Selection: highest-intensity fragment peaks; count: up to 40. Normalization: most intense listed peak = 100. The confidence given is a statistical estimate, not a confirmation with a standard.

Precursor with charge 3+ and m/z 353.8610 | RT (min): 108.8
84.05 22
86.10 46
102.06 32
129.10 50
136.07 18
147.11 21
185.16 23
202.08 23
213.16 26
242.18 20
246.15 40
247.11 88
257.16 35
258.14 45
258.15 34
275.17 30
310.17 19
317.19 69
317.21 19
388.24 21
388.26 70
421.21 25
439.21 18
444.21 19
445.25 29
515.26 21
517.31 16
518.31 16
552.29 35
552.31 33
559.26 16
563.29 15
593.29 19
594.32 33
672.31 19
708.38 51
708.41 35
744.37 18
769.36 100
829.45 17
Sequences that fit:
1) VLSNEEIQK (confidence 0.95)
Mods: none; Elemental formula: C45H78N12O17; Monoisotopic mass: 1058.5608 Da; Cleavages seen: 4 of 8; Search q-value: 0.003; Organism: Helicobacter pylori
Fragment ions: y1 147.11, a2 185.16, b2 213.16, y2-H2O 257.16, y2-NH3 258.15, y2 275.17, y3 388.26, b6 672.31

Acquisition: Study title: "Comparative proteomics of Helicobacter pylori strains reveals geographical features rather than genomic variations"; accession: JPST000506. Sample conditions: organism: Helicobacter pylori. Protease: trypsin.